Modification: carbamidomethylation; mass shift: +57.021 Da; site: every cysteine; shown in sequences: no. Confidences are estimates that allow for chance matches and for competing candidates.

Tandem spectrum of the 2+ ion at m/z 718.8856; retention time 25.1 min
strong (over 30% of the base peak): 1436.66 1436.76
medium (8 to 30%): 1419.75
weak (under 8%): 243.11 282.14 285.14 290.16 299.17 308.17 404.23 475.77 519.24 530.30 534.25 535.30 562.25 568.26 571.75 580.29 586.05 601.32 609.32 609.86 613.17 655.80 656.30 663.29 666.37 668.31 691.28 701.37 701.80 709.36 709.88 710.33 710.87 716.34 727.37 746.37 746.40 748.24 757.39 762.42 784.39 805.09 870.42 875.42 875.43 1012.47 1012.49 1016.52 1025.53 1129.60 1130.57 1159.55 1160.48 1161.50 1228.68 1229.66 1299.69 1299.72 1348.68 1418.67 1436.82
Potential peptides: {"HAVINQVGVDTQR": "90%"}
Mods: none; Formula: C60H101N21O20; Calculated mass: 1435.7532 Da; Precursor mass error: +2.4 ppm; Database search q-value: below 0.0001; Precursor neutral mass: 1435.757 Da; Stretches of unproven order: Q6-V7, G8-V9, T11-R13
Assigned peaks:
- b3-H2O, 290.16
- b3, 308.17
- y3, 404.23
- y4, 519.24
- b5, 535.30
- precursor-H2O²⁺, 709.88
- y7-NH3, 757.39
- b7, 762.42
- y9, 1016.52
- y10, 1129.60
- y11, 1228.68
- y12, 1299.69
- precursor, 1436.76

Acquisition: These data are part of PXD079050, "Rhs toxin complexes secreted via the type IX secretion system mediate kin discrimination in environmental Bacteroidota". The sample was sourced from Chryseobacterium nematophagum. The study asks how Rhs toxin complexes (RtnA, RtnB, RtnC) of Chryseobacterium nematophagum are secreted and whether secretion depends on the type IX secretion system. Culture supernatant proteins (secretomes) from wild type and a T9SS mutant were compared by label-free proteomics, three replicates each. Recorded for this sample: material: culture supernatant (secreted proteins); genotype: wild type; time: overnight culture; extract: TCA precipitation. The digest was prepared with trypsin. What were the spectra measured on? timsTOF HT.